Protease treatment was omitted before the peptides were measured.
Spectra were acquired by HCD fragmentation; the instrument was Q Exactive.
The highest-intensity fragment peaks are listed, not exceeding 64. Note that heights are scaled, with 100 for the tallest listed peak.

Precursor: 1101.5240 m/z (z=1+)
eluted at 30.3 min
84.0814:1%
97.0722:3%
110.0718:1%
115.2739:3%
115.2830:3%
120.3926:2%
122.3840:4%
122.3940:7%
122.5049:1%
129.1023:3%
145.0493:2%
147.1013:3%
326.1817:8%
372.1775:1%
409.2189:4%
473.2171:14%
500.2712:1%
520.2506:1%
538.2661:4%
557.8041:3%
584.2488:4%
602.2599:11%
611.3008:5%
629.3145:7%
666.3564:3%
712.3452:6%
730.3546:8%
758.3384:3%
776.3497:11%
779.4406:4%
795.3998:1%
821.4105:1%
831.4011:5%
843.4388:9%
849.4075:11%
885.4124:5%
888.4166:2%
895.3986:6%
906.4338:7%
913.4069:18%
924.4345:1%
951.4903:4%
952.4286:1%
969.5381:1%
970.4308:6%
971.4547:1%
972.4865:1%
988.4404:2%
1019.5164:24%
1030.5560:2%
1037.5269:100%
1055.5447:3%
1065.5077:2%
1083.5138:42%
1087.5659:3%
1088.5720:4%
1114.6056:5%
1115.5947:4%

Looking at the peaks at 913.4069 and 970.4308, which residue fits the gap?
It works out to 57.0239, which fits glycine (G) (residue mass 57.0215).

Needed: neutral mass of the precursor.
It is 1100.517 Da, since (m/z − 1.00728) × 1 gives that value.

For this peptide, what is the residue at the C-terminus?
It is leucine or isoleucine (L/I).

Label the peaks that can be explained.
ion	m/z
y3 +HGL	326.1817
y4 +M[Oxidation]	473.2171
y5 +E	602.2599
y6 +K	730.3546
y7 +I	843.4388
y8 +E	972.4865
b3 +EEI	372.1775
b4 +K	500.2712
b5 +E	629.3145
b6 +M[Oxidation]	776.3497
b7 +H	913.4069
b8 +G	970.4308
y4-CH4SO	409.2189
y5-H2O	584.2488
y6-CH4SO	666.3564
y6-H2O	712.3452
y7-CH4SO	779.4406
b5-H2O	611.3008
b6-H2O	758.3384
b7-CH4SO	849.4075
b7-H2O	895.3986
b8-CH4SO	906.4338
a7	885.4124
precursor-CH4SO	1037.5269
precursor-H2O	1083.5138
immonium K-NH3	84.0814
immonium H	110.0718

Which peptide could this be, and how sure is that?
EEIKEM[Oxidation]HGL
Chance of being right: 99%
Also possible: n/a

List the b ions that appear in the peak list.
b3, b4, b5, b6, b7 and b8.

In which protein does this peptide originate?
BolA-like protein 3 (BOLA3, Q53S33), residues 90 to 98.